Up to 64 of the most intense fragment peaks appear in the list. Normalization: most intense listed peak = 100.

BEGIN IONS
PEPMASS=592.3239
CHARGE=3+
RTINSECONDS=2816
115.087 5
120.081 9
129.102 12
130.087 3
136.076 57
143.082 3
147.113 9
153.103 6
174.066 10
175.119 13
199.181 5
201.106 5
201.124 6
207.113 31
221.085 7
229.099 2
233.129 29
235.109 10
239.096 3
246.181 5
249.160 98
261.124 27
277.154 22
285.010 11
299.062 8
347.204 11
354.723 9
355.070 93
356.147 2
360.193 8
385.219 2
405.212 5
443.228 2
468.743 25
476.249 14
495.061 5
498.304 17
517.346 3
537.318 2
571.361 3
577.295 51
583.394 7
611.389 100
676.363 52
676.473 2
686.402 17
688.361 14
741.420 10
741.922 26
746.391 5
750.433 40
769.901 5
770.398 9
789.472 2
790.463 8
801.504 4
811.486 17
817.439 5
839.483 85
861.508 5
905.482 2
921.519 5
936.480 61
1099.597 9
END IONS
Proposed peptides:
#1 RVEILPMPYVTEATR 0.99
Molecular formula: C79H131N21O23S
Matched intensity: 53%
Bonds covered: 10 of 14
From protein: Chondroitin sulfate glucuronyltransferase (CHPF2, Q9P2E5)
Organism: Homo sapiens
Measured neutral mass: 1773.950 Da
Ion assignments: y1 (175.119) | y3 (347.204) | y4 (476.249) | y5 (577.295) | y6 (676.363) | y8 (936.480) | y8 2+ (468.743) | b3 (385.219) | b4 (498.304) | b5 (611.389) | b6 2+ (354.723) | b7 (839.483) | b9 (1099.597) | a5 (583.394) | a7 (811.486) | PM-CO internal (201.106) | VT internal (201.124) | PM internal (229.099) | PY-CO internal (233.129) | PY internal (261.124) | PYV internal (360.193) | immonium Y (136.076)

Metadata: The analysed material came from Homo sapiens. The method of fragmentation was HCD.